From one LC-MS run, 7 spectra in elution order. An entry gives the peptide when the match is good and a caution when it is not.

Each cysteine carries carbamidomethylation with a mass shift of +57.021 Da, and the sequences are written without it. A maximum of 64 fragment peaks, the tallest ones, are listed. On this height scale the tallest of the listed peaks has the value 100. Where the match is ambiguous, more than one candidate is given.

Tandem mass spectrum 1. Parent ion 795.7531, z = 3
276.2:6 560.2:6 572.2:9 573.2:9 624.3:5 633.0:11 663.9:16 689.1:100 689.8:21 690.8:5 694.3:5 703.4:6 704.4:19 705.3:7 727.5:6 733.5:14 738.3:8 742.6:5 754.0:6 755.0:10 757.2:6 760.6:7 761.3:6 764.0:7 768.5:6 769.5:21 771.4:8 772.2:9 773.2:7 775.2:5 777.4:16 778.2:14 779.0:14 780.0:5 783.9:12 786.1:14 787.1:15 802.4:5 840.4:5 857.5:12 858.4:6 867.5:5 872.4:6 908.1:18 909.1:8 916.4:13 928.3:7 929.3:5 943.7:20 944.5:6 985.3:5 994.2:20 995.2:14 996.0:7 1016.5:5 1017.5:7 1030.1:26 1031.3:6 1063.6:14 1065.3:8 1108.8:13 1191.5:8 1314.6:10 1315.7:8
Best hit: APSAATATGFLTVHVQEQSELVK selected as M+1
Confidence: 90%
Alternative assignments: nothing close
Bonds covered: 8 of 22
Ion assignments: 572.2: y15+++; 703.4: y6; 777.4: b16++; 857.5: y15++ or b10-H2O; 908.1: y16++; 943.7: y17++; 994.2: y18++; 1065.3: y20++; 1108.8: y21++

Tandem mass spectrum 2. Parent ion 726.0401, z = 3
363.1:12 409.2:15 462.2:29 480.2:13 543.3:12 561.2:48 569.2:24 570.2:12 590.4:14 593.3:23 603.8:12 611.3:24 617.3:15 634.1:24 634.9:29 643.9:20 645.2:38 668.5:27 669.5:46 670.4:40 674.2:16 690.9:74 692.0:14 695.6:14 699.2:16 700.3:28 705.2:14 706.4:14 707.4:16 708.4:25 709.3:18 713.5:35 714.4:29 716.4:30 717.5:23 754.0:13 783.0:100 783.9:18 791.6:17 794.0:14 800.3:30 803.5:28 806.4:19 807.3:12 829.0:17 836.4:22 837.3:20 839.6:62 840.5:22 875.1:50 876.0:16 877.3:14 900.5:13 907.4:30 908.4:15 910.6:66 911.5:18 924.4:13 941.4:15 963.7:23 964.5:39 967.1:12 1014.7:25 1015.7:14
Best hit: ELIAALLDPDAISDSGPANHR selected as M+1
Confidence: 90%
Alternative assignments: nothing close
Bonds covered: 5 of 20
Ion assignments: 409.2: b4-H2O or y3-NH3; 480.2: y4-NH3 or b5-H2O; 611.3: b6; 645.2: y19+++; 783.0: y15++; 791.6: b16++; 836.4: y8-NH3; 839.6: y16++ or b8; 875.1: y17++; 910.6: y18++; 967.1: y19++

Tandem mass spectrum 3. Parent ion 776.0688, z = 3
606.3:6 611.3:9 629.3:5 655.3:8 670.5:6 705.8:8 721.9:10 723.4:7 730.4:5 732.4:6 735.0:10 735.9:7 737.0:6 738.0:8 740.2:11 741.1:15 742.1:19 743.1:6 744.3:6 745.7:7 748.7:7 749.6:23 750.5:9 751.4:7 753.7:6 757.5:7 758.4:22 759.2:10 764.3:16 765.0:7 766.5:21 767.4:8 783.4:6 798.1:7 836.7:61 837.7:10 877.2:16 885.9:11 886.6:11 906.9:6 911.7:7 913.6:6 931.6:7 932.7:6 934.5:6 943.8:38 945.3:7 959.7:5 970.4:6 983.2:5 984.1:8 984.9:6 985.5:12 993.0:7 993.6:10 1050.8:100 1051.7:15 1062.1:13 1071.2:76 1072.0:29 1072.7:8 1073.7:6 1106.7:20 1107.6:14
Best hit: IAGDSEGTSVHATEDLLELVLR selected as M+1
Confidence: 70%
Alternative assignments: none of these - 30%
Ion assignments: 611.3: y5-H2O; 629.3: y5; 798.1: y14++; 877.2: y16++; 1071.2: y20++; 1106.7: y21++

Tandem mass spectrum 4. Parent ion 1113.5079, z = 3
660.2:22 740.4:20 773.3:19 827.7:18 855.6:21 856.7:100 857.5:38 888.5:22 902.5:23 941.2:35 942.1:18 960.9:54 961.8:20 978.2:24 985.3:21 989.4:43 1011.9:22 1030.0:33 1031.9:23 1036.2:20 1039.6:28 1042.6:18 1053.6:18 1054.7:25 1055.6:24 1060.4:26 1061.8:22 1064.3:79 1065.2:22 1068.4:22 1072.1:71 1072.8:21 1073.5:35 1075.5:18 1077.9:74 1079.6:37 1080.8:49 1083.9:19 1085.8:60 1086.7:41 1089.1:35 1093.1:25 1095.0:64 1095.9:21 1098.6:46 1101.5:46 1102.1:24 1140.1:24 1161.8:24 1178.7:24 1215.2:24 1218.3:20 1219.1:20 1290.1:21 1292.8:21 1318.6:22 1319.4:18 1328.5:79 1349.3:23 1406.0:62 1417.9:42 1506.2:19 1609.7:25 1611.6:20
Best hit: YGNPPIFITEN[Deamidated]GIADVDSDPTMTDPLDDWK selected as M+1
Confidence: 60%
Alternative assignments: none of these - 40%
Ion assignments: 773.3: y6; 888.5: y7; 902.5: b8; 960.9: y17++; 989.4: y8; 1318.6: y11; 1319.4: y11 isotope; 1417.9: b13

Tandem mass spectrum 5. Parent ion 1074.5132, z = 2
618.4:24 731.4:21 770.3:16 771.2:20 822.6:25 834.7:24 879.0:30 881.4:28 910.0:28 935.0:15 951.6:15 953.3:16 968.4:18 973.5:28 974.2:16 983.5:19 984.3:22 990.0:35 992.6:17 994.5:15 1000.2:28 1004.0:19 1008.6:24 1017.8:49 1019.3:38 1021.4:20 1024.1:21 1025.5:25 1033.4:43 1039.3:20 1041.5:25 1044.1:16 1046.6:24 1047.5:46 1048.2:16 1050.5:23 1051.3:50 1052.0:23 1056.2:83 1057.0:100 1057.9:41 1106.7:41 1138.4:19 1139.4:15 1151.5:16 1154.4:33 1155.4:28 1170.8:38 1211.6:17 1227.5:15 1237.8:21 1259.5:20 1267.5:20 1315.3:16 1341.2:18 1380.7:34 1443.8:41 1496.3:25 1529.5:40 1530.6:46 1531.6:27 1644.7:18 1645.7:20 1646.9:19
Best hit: LFEIDPDYTVLAFADMMR selected as M+1
Confidence: 25%
Alternative assignments: IATCCTSSSGEPIENPIRR - 15%; none of these - 60%
Ion assignments under the best match: 618.4: b5; 770.3: y6; 1017.8: y17++; 1154.4: y10; 1155.4: y10 isotope; 1529.5: y13; 1530.6: y13 isotope; 1644.7: y14; 1645.7: y14 isotope

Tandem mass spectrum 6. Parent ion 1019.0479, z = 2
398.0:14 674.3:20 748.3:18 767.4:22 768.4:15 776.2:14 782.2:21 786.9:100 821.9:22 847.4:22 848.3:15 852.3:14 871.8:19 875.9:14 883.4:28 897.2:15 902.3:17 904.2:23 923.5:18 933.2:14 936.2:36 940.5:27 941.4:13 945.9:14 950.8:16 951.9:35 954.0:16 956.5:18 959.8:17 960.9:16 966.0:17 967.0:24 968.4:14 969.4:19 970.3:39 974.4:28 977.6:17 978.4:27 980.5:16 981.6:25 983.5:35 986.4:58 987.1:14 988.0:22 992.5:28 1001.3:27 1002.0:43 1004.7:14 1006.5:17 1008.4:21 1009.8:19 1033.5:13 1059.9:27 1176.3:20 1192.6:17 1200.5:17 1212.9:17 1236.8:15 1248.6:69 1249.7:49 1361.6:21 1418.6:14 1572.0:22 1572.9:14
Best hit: FDMAPLLGGTDAVFLSLIR selected as M+1
Confidence: 40%
Alternative assignments: none of these - 60%
Ion assignments: 748.3: y6; 786.9: y15++; 821.9: y16++; 847.4: y7; 848.3: y7 isotope; 902.3: b9; 936.2: y18-H2O++; 1033.5: y9; 1248.6: y12; 1249.7: y12 isotope; 1361.6: y13; 1572.0: y15; 1572.9: y15 isotope

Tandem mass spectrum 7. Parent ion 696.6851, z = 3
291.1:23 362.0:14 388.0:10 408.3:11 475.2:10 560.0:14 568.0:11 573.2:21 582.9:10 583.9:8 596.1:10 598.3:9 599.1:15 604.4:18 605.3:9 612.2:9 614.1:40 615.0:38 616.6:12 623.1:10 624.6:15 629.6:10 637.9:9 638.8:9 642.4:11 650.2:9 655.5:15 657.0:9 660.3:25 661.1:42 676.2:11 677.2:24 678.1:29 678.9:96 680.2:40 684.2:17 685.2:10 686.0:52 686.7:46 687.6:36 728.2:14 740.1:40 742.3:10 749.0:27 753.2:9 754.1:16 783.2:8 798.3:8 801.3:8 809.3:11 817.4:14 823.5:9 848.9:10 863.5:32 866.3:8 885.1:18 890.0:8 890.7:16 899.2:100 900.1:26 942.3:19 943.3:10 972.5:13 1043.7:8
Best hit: ESCDVYSFGVLLLELASGK selected as M+1
Confidence: 90%
Alternative assignments: nothing close
Bonds covered: 8 of 18
Ion assignments: 291.1: y3; 362.0: y4; 475.2: y5; 573.2: b5-H2O or b10++; 604.4: y6; 605.3: y6 isotope; 686.0: b12++; 742.3: b13++; 749.0: y14++; 754.1: b6; 863.5: b15++; 899.2: b16++; 942.3: b17++

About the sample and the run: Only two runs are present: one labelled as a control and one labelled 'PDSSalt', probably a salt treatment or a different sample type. The digesting enzyme was trypsin. Acquired with CID fragmentation. Expect fragment mass errors of up to 0.5 m/z.